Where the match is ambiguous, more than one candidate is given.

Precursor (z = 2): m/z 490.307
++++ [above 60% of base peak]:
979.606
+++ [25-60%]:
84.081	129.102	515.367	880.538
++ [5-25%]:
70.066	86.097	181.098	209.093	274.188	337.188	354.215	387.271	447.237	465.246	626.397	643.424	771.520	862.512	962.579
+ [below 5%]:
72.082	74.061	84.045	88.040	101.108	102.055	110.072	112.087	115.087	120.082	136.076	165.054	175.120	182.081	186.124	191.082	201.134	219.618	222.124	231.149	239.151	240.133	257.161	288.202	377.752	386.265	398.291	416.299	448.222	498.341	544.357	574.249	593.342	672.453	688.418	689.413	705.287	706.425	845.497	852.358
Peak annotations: 70.066: imm P; 72.082: imm V; 84.045: a1; 84.081: imm K-NH3; 86.097: imm L/I; 101.108: imm K; 112.087: imm R-NH3; 181.098: a2; 191.082: b2-H2O; 209.093: b2; 257.161: y2-NH3; 274.188: y2; 337.188: b3; 354.215: internal PKQ; 377.752: y6-NH3²⁺; 386.265: y6²⁺; 387.271: y3; 447.237: b4-H2O; 448.222: b4-NH3; 465.246: b4; 498.341: y4-NH3; 515.367: y4; 593.342: b5; 626.397: y5-NH3; 643.424: y5; 688.418: b6-H2O; 706.425: b6; 771.520: y6; 845.497: b7-NH3; 979.606: precursor
Possible peptides:
  [Gln->pyro-Glu]-QPKQKIRV 0.99
Modified residues: cyclisation to pyroglutamate on the N-terminus; Calculated mass: 978.5974 Da; Backbone bonds with an ion: 5 of 7; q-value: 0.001; Observed mass: 978.599 Da; Order taken from the database: Q1-P2, R7-V8

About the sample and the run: The analysed material came from Homo sapiens. Conditions of this sample: extract: MHC class I immunoprecipitated peptides. These peptides were analyzed without prior protease digestion. MS/MS acquired on orbitrap.